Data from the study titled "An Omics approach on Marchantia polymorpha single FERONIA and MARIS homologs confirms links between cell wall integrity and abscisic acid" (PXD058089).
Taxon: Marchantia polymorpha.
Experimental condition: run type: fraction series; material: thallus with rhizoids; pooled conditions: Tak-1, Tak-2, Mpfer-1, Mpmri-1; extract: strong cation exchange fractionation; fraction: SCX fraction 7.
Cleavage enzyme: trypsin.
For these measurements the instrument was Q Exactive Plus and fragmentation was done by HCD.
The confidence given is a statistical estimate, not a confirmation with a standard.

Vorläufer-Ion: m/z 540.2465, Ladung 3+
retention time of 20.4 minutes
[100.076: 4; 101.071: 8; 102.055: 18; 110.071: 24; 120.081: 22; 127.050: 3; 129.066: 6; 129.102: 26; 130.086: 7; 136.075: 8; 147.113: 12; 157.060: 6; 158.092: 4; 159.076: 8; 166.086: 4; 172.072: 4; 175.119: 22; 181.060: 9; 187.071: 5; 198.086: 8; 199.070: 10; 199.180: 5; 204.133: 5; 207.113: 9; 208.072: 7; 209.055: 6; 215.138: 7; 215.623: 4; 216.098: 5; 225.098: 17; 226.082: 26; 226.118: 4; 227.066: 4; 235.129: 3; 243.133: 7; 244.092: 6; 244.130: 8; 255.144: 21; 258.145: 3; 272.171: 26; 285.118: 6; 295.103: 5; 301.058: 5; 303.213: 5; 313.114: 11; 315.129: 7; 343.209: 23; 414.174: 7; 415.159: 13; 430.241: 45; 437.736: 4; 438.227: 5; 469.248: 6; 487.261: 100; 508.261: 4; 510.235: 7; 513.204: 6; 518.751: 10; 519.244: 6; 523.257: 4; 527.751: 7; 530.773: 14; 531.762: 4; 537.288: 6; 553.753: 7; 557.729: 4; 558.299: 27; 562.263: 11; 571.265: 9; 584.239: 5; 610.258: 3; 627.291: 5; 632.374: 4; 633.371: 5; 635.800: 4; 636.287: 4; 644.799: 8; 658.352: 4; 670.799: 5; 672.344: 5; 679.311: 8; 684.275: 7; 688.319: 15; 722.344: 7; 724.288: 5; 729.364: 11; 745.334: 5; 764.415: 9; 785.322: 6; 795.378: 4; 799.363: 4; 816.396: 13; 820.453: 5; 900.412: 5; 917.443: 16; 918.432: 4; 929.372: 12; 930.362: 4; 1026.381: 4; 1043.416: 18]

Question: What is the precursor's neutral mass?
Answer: 1617.718 Da [(m/z − 1.00728) × 3].

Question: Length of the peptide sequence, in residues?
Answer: The peptide is 16 residues long.

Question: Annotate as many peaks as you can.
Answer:
175.119  y(1) +R
272.171  y(2) +P
343.209  y(3) +A
430.241  y(4) +S
215.623  y(4)++
487.261  y(5) +G
558.299  y(6) +A
672.344  y(7) +N
729.364  y(8) +G
816.396  y(9) +S
917.443  y(10) +T
527.751  y(11)++ +H
571.265  y(12)++ +S
644.799  y(13)++ +F
688.319  y(14)++ +S
745.334  y(15)++ +N
244.092  b(2) +EN
158.092  y(1)-NH3
255.144  y(2)-NH3
207.113  y(4)-NH3++
469.248  y(5)-H2O
235.129  y(5)-H2O++
799.363  y(9)-NH3
900.412  y(10)-NH3
518.751  y(11)-H2O++
519.244  y(11)-NH3++
562.263  y(12)-H2O++
635.800  y(13)-H2O++
636.287  y(13)-NH3++
679.311  y(14)-H2O++
226.082  b(2)-H2O
227.066  b(2)-NH3
313.114  b(3)-H2O
684.275  b(6)-H2O
785.322  b(7)-H2O
929.372  b(9)-H2O
930.362  b(9)-NH3
1043.416  b(10)-H2O
557.729  b(11)-H2O++
102.055  a(1)
216.098  a(2)
101.071  int AG-CO
129.066  int AG
159.076  int SA
172.072  int GN
225.098  int SH
110.071  immonium H
120.081  immonium F

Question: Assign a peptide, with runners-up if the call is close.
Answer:
1) ENSFSHTSGNAGSAPR - 0.99

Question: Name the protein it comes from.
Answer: BAT2 N-terminal domain-containing protein (AXG93_1487s1160, A0A176WN51), residues 786 to 801.